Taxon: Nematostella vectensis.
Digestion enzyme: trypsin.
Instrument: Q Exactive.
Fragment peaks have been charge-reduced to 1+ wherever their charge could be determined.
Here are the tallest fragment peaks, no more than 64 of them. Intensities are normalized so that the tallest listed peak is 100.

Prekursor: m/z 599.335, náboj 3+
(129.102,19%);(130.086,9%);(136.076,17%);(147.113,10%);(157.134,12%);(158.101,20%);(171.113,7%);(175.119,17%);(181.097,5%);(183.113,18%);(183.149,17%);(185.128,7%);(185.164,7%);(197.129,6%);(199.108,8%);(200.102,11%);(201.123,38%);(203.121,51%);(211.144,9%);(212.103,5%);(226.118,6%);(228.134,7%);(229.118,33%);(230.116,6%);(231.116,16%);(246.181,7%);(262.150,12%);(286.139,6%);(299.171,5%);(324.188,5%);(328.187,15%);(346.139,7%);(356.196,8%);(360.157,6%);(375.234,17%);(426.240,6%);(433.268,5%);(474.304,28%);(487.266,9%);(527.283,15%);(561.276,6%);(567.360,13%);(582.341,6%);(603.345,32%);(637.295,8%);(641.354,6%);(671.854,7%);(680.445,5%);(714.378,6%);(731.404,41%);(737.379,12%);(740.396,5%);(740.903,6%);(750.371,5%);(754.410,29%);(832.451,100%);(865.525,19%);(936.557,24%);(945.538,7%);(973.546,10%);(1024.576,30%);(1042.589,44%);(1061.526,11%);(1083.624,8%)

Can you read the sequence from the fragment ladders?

For the precursor at m/z 599.335 in charge state 3+, the neutral mass is 1794.983 Da.

y ladder from the C-terminus, baseline water + proton = 19.018:
y1 175.119: +156.101 = R
y2 262.150: +87.031 = S
y3 375.234: +113.084 = L/I
y4 474.304: +99.070 = V
y5 603.345: +129.041 = E
y6 731.404: +128.059 = Q
y7 832.451: +101.047 = T
y8 945.538: +113.087 = L/I
y9 1042.589: +97.051 = P
Beyond the last y ion, up to the whole peptide (MH+): 753.40 = residues not identified by this step

b series read N-terminus first; origin at a proton (1.007):
b2 229.118: +228.111 = a mass that would fit D + L/I, or E + V, or M + P
b3 328.187: +99.069 = V
b5 527.283: +199.096 = a mass that would fit A + Q
b7 754.410: +227.127 = a mass that would fit A + R, or L/I + N, or Q + V

So far the sequence reads [228.111 Da]V[199.096 Da][227.127 Da]PLTQEVLSR, with masses in place of the unread parts. Read L as L or I.

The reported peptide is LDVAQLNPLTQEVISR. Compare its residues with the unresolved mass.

228.111 = LD (calculated 228.111)
199.096 = AQ (calculated 199.096)
227.127 = LN (calculated 227.127)
Its calculated mass is 1794.984 Da, and the precursor gives 1794.983.

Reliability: very high, 99%
What each peak is:
mz,ion
171.113,internal-VA
175.119,y1
183.149,internal-PL-CO
200.102,internal-AQ
201.123,a2
211.144,internal-PL
212.103,internal-NP
228.134,internal-LN
229.118,b2
262.150,y2
286.139,internal-DVA
299.171,internal-VAQ
328.187,b3
356.196,internal-QLN
375.234,y3
474.304,y4
527.283,b5
603.345,y5
714.378,y6-NH3
731.404,y6
737.379,b7-NH3
754.410,b7
832.451,y7
945.538,y8
1024.576,y9-H2O
1042.589,y9